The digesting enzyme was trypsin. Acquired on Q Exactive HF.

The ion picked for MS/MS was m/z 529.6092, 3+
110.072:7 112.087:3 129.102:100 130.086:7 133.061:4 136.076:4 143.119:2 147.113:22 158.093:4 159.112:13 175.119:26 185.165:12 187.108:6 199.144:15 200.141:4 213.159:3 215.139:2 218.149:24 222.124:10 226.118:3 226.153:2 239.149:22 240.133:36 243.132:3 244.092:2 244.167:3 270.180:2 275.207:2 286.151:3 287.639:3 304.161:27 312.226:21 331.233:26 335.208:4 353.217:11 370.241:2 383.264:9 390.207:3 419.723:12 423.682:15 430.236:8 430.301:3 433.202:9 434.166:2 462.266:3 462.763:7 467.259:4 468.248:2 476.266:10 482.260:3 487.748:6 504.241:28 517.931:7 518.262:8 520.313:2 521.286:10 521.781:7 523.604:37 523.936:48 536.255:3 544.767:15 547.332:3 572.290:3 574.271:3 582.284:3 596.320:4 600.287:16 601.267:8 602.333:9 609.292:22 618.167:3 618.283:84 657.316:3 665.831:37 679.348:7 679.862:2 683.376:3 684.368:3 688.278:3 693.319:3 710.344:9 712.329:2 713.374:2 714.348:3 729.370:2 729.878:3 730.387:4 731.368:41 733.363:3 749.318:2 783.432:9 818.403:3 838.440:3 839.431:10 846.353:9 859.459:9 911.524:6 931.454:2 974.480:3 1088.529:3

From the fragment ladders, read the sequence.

Charge 3+ and m/z 529.6092 put the neutral mass of the precursor at 1585.806 Da.

y series, read from the C-terminus, starting from water plus a proton (19.018):
y1 175.119: +156.101 = R
y2 304.161: +129.042 = E
y3 433.202: +129.041 = E
y4 504.241: +71.039 = A
y5 618.283: +114.042 = N
y6 731.368: +113.085 = L/I
y7 859.459: +128.091 = K
y8 974.480: +115.021 = D
y9 1088.529: +114.049 = N
Difference between MH+ and the last y ion: 498.28 = a gap (residues unknown)

Result: <498.28>NDKLNAEER, incomplete where a mass is shown. L stands for leucine or isoleucine, which have the same mass.

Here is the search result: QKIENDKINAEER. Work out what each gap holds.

- QKIE: calculated 498.280, observed 498.28
The peptide's calculated mass is 1585.806 Da.

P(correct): 0.99
Assigned peaks: 112.087 (R-NH3 immonium); 158.093 (y(1)-NH3); 175.119 (y(1)); 215.139 (int(IE-CO)); 239.149 (b(2)-H2O); 240.133 (b(2)-NH3); 243.132 (int(IE)); 244.092 (int(EN)); 286.151 (y(2)-H2O); 304.161 (y(2)); 353.217 (b(3)-NH3); 370.241 (b(3)); 419.723 (b(7)-H2O++); 430.236 (y(7)++); 433.202 (y(3)); 476.266 (b(8)-H2O++); 482.260 (b(4)-NH3); 487.748 (y(8)++); 504.241 (y(4)); 523.604 (p-H2O+++); 523.936 (p-NH3+++); 536.255 (y(9)-NH3++); 544.767 (y(9)++); 600.287 (y(10)-H2O++); 609.292 (y(10)++); 618.283 (y(5)); 657.316 (y(11)-NH3++); 665.831 (y(11)++); 710.344 (b(6)-H2O); 714.348 (y(6)-NH3); 729.878 (y(12)++); 731.368 (y(6)); 838.440 (b(7)-H2O); 839.431 (b(7)-NH3); 859.459 (y(7)); 974.480 (y(8)); 1088.529 (y(9))